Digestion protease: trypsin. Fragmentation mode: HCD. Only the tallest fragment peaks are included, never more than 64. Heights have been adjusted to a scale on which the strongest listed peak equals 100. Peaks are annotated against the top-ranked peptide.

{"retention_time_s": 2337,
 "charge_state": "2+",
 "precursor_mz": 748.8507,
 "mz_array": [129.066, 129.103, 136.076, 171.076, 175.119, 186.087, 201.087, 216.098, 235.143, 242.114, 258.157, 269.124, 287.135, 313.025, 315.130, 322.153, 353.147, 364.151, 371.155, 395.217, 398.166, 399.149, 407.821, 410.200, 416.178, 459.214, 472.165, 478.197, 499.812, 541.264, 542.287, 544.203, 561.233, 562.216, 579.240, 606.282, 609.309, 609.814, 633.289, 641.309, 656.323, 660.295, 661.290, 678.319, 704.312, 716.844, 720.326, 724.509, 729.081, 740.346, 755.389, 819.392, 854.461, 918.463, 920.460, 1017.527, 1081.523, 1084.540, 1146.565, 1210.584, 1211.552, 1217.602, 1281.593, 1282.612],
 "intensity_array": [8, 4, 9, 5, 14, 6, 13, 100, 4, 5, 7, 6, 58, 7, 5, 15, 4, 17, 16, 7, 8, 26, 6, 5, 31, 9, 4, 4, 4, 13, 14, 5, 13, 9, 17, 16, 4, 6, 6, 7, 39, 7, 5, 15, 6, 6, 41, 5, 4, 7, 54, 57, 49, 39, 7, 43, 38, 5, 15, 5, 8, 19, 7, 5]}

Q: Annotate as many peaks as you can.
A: 175.12: y1, 322.15: y2, 459.21: y3, 606.28: y4, 720.33: y5, 819.39: y6, 410.20: y6 2+, 918.46: y7, 1081.52: y8, 541.26: y8 2+, 1281.59: y10, 641.31: y10 2+, 216.10: b2, 287.14: b3, 416.18: b4, 579.24: b5, 258.16: y2-CH4SO, 395.22: y3-CH4SO, 542.29: y4-CH4SO, 656.32: y5-CH4SO, 854.46: y7-CH4SO, 1017.53: y8-CH4SO, 1146.57: y9-CH4SO, 1217.60: y10-CH4SO, 609.31: y10-CH4SO 2+, 269.12: b3-H2O, 398.17: b4-H2O, 399.15: b4-NH3, 561.23: b5-H2O, 562.22: b5-NH3, 660.30: b6-H2O, 661.29: b6-NH3, 740.35: precursor-NH3 2+, 186.09: NA internal, 201.09: AE internal, 315.13: NAE internal, 364.15: AEY internal, 478.20: NAEY internal, 136.08: immonium Y, 609.81: y10-CH4SO 2+ isotope

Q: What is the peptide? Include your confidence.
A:
* TNAEYVVNFHM(ox)R: 99%

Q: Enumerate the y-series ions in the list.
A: y1, y2, y3, y4, y5, y6, y7, y8 and y10.